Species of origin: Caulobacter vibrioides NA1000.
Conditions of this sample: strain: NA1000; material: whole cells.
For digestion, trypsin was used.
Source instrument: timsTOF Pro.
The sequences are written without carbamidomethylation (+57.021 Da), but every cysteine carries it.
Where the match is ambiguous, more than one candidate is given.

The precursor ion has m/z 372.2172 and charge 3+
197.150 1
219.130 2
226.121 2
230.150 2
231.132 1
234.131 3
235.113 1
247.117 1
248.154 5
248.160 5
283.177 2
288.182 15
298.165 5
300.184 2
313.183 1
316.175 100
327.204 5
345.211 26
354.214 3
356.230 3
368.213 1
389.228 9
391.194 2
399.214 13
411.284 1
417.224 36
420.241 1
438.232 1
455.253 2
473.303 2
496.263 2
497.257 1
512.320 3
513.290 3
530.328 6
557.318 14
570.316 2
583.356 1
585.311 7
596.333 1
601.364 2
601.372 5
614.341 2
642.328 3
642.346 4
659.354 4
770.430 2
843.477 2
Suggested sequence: HPVT[Dehydrated]PAGKPTK
Estimated confidence: 0.40
Measured neutral mass: 1113.630 Da
Assigned peaks: y2-H2O at 230.15, y2-NH3 at 231.13, y2 at 248.16, GKP internal at 283.18, b3-H2O at 316.18, y3-H2O at 327.20, y3 at 345.21, PAGK internal at 354.21, a4 at 389.23, b4-H2O at 399.21, b4 at 417.22, y4 at 473.30, b5-H2O at 496.26, y5-H2O at 512.32, y5 at 530.33, a6 at 557.32, y6-H2O at 583.36, b6 at 585.31, y6 at 601.36, a7 at 614.34, b7 at 642.33, b8 at 770.43